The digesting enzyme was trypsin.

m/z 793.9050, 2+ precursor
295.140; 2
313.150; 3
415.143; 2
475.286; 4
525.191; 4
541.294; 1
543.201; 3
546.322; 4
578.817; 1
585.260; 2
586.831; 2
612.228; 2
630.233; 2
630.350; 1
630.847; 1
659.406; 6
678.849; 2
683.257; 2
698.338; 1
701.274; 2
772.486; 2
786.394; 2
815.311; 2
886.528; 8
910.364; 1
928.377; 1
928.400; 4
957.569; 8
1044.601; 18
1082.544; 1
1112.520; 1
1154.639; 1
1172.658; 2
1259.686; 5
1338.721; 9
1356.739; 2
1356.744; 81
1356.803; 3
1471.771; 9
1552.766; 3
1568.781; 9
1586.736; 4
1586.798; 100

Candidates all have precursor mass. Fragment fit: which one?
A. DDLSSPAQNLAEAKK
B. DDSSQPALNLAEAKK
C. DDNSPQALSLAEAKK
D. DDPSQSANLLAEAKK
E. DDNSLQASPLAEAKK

It is D, DDPSQSANLLAEAKK. Tally of matched b and y ions: 8 for A, 11 for B, 7 for C, 20 for D and 7 for E.

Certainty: confident, 99%
Fragment assignments: 1586.798 -> p; 1356.744 -> y13; 1044.601 -> y10; 1338.721 -> y13-H2O; 1471.771 -> y14; 886.528 -> y8; 957.569 -> y9; 659.406 -> y6; 1259.686 -> y12; 928.400 -> b9; 546.322 -> y5; 475.286 -> y4; 525.191 -> b5-H2O; 543.201 -> b5; 313.150 -> internal PSQ; 630.233 -> b6; 415.143 -> b4; 701.274 -> b7; 585.260 -> internal PSQSAN; 586.831 -> y11(2+); 1172.658 -> y11; 815.311 -> b8; 295.140 -> internal PSQ-H2O; 683.257 -> b7-H2O; 612.228 -> b6-H2O; 772.486 -> y7; 630.847 -> y12(2+) 13C; 1112.520 -> b11; 630.350 -> y12(2+); 1154.639 -> y11-H2O